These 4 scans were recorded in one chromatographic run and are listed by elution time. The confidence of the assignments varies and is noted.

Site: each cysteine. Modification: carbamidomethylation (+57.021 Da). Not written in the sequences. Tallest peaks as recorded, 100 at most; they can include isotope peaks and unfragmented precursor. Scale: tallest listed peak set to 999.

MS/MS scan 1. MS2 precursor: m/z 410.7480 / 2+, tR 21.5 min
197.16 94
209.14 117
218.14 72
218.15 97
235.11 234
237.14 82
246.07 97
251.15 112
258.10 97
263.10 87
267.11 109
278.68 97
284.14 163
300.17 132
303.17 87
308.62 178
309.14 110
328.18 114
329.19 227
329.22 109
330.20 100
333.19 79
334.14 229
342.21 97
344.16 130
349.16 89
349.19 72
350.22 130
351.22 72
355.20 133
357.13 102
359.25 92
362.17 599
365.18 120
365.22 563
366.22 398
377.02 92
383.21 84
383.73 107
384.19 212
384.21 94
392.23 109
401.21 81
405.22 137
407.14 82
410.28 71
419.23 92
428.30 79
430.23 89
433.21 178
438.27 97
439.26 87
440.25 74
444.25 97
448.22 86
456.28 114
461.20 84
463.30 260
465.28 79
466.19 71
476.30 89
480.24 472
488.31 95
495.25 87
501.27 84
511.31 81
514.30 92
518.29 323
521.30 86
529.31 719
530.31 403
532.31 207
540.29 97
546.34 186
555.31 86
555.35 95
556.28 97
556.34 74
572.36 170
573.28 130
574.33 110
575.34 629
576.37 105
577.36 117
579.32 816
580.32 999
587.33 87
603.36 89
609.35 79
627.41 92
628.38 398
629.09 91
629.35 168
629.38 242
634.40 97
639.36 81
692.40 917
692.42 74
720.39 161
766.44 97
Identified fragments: 218.15: y2 +AK, 365.22: y3 +F, 480.24: y4 +D, 579.32: y5 +V, 692.40: y6 +I, 456.28: b4, 603.36: b5 +F, 438.27: b4-H2O, 439.26: b4-NH3
Proposed peptide: KIVDFAK (confident)
Share of listed intensity explained: 19%
Bonds covered: 5 of 6
Species: Caulobacter vibrioides
Residues the ladder does not order: A6-K7
Looks chimeric with: HVLLHVKPER/3 at m/z 409.91, with 350.22: b3, 401.21: y3, 463.30: b4, 529.31: y4, 628.38: y5

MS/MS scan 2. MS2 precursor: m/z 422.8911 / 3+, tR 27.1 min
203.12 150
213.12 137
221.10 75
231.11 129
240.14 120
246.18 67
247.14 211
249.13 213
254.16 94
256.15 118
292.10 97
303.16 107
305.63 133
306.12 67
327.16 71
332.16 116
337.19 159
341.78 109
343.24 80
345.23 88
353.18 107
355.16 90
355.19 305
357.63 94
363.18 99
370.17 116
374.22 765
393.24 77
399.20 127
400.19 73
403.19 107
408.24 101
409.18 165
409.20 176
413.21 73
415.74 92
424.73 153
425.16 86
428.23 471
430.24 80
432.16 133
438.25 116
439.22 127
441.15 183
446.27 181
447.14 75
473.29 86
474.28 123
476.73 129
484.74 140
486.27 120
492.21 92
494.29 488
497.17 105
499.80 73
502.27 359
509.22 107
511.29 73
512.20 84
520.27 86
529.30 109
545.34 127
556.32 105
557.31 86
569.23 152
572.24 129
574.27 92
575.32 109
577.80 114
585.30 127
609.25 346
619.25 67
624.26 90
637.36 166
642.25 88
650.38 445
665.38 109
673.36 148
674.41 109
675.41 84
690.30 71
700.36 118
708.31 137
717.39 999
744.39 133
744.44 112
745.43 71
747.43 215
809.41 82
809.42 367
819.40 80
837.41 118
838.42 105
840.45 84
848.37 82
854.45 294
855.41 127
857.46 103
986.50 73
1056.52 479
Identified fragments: 345.23: y3 +GLR, 446.27: y4 +T, 545.34: y5 +V, 717.39: y7 +GD, 854.45: y8 +H, 1056.52: y10 +AM, 700.36: y7-NH3, 837.41: y8-NH3, 484.74: y9-NH3^2
Proposed peptide: IPAMHGDVTGLR (tentative) / LPAMHGDVTGLR (tentative)
The sequence fits with Ile and with Leu.

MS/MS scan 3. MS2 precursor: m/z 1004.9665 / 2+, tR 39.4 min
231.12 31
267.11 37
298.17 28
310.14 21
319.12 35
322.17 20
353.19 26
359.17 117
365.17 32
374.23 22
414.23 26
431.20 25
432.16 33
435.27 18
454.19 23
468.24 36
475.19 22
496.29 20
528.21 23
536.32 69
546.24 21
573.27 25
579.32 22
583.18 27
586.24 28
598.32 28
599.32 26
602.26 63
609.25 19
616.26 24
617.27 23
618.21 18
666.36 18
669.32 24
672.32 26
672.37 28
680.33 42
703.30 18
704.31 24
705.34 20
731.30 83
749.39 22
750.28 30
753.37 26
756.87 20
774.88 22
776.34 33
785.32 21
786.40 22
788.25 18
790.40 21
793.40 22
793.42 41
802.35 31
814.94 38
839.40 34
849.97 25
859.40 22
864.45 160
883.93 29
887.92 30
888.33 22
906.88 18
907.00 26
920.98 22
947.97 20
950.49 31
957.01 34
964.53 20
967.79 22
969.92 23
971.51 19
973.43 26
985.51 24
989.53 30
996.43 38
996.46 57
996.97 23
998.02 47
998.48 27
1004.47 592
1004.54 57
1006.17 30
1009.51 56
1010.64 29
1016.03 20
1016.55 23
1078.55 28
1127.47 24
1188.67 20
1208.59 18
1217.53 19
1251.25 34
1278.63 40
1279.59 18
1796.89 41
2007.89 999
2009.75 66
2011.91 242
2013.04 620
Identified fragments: 435.27: y3 +FLR, 536.32: y4 +T, 793.42: y6 +QE, 864.45: y7 +A, 1078.55: y9 +DV, 1278.63: y11 +AE, 359.17: b3 +MLN, 602.26: b6 +DAG, 731.30: b7 +E, 802.35: b8 +A, 528.21: b5-NH3, 785.32: b8-NH3, 1127.47: b11-H2O, 996.46: precursor-NH3^2, 996.97: precursor-NH3^2 iso1
Proposed peptide: MLNDAGEAEDVAQETFLR (confident)
Share of listed intensity explained: 15%
Bonds covered: 9 of 17
Species: Caulobacter vibrioides
Residues the ladder does not order: M1-N3, D4-G6, D10-V11, Q13-E14, F16-R18

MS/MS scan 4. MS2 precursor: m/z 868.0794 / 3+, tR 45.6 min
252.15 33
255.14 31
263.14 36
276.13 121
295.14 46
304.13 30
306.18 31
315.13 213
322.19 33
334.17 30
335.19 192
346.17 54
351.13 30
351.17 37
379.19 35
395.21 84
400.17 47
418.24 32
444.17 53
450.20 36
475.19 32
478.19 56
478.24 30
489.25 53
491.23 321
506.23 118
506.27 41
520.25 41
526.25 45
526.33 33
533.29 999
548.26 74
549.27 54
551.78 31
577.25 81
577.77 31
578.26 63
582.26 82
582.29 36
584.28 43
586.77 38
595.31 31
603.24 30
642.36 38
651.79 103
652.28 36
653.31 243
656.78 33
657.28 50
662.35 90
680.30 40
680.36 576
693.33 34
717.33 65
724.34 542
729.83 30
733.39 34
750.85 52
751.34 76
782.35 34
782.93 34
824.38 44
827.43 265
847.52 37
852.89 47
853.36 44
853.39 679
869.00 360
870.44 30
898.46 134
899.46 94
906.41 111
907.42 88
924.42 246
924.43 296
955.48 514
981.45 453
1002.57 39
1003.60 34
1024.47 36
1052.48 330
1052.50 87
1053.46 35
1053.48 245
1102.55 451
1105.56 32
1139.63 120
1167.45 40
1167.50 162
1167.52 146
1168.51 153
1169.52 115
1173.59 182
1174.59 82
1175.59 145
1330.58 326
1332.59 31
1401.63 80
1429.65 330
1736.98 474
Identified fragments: 335.19: y3 +STK, 533.29: y5 +PT, 680.36: y6 +F, 827.43: y7 +F, 898.46: y8 +A, 955.48: y9 +G, 478.24: y9^2, 1102.55: y10 +F, 551.78: y10^2, 1173.59: y11 +A, 322.19: b3 +HLA, 582.26: b5 +ME, 653.31: b6 +A, 724.34: b7 +A, 853.39: b8 +E, 924.42: b9 +A, 981.45: b10 +G, 491.23: b10^2, 1052.48: b11 +A, 1167.50: b12 +D, 1330.58: b13 +Y, 1429.65: b14 +V, 750.85: b15^2 +A, 824.38: b16^2 +F, 852.89: b17^2 +G, 418.24: y4-H2O, 662.35: y6-H2O, 1167.52: y23-H2O^2, 906.41: b9-H2O, 656.78: b13-H2O^2, 276.13: internal AFG, 295.14: internal FF, 315.13: internal AGAD, 346.17: internal FPT, 657.28: b13-H2O^2 iso1, 899.46: y8 iso1, 907.42: b9-H2O iso1, 1053.48: b11 iso1, 1168.51: b12 iso1, 1169.52: b12 iso2, 1174.59: y11 iso1
Proposed peptide: HLAMEAAEAGADYVAFGAFFPTSTK (confident)
Share of listed intensity explained: 70%
Bonds covered: 18 of 24
Species: Caulobacter vibrioides
Residues the ladder does not order: H1-A3, M4-E5, P21-T22, S23-K25

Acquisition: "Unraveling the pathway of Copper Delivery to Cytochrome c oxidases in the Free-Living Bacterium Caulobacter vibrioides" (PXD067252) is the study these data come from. The sample was taken from Caulobacter vibrioides NA1000. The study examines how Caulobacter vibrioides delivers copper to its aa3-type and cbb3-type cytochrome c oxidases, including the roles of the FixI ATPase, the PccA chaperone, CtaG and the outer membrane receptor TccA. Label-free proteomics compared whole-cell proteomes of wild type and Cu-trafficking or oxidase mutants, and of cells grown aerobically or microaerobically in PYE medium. Recorded for this sample: strain: NA1000; material: whole cells. The proteins had been digested by trypsin. Source instrument: timsTOF Pro.